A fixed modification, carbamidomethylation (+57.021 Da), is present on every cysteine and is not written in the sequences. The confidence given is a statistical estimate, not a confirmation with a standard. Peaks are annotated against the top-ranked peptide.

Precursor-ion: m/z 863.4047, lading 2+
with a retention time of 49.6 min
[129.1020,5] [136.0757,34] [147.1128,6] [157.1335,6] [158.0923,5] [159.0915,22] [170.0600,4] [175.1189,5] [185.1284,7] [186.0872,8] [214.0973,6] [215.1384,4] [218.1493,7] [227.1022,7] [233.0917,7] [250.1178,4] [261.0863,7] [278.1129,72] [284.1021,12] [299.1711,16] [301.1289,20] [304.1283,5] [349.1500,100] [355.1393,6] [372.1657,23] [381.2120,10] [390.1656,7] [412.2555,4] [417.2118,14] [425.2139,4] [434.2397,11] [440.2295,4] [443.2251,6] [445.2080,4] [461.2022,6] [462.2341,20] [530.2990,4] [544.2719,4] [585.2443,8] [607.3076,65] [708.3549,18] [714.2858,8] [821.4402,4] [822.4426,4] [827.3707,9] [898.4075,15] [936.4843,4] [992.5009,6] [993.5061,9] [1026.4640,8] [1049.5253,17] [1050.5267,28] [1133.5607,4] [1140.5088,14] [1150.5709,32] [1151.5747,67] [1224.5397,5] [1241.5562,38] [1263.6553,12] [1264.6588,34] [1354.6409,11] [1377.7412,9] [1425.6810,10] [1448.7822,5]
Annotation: [(175.1189, "y1"), (425.2139, "y3"), (585.2443, "y4"), (714.2858, "y5"), (827.3707, "y6"), (898.4075, "y7"), (1026.4640, "y8"), (1140.5088, "y9"), (1241.5562, "y10"), (1354.6409, "y11"), (1425.6810, "y12"), (301.1289, "b2"), (372.1657, "b3"), (158.0923, "y1-NH3"), (1224.5397, "y10-NH3"), (284.1021, "b2-NH3"), (355.1393, "b3-NH3"), (299.1711, "internal NAI"), (136.0757, "immonium Y"), (159.0915, "immonium W")]
Candidates:
1. WNAITNQALECYSR 0.99
Molecular formula: C74H112N22O24S; Calculated monoisotopic mass: 1724.7941 Da; Explained intensity: 29%
Another precursor seems to contribute: YNALITGGNITPEYAK (2+, m/z 862.95): y1 147.1128, y2 218.1493, b2 278.1129, b3 349.1500, y3 381.2120, b4 462.2341, y5 607.3076, y6 708.3549, y7 821.4402, y9 992.5009, y10 1049.5253, y11 1150.5709, y12 1263.6553

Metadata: The peptides result from digestion with trypsin. Spectra from Orbitrap Exploris 480, fragmentation method HCD.